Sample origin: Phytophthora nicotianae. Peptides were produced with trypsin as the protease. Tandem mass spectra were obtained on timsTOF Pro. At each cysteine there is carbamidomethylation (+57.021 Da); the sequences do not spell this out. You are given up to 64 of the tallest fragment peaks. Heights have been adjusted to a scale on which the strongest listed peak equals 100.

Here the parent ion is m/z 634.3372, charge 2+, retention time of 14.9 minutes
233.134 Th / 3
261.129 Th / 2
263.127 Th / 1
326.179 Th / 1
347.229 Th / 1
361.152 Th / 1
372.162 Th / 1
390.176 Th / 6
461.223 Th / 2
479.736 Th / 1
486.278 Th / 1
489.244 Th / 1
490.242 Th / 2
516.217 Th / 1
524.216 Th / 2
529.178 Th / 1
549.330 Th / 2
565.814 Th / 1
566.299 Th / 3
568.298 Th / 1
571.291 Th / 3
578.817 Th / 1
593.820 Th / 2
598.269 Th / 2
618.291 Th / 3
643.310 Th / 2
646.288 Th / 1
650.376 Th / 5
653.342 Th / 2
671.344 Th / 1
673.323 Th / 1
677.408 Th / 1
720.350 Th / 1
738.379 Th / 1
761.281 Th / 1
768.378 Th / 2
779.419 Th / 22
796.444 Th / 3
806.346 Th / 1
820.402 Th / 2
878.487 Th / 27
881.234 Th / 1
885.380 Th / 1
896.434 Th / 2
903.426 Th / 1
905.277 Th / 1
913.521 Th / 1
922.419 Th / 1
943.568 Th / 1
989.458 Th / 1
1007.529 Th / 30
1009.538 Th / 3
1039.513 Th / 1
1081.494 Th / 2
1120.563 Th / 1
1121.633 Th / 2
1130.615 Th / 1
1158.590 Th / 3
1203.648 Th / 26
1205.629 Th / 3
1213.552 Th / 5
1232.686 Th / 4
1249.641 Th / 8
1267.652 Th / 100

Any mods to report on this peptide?
Yes. What should be reported: oxidation on M1.

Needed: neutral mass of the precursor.
1266.660 Da, from (m/z − 1.00728) × 2.

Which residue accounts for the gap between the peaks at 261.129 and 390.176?
For a gap of 129.047, the match is glutamate (E), with residue mass 129.043.

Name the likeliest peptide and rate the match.
M(+15.99)IEVETTTVTK (90%)

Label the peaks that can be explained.
347.229 is y3 +VTK | 549.330 is y5 +TT | 650.376 is y6 +T | 779.419 is y7 +E | 878.487 is y8 +V | 1007.529 is y9 +E | 261.129 is b2 +M(+15.99)I | 390.176 is b3 +E | 489.244 is b4 +V | 618.291 is b5 +E | 372.162 is b3-H2O | 903.426 is b8-H2O | 233.134 is a2 | 1267.652 is precursor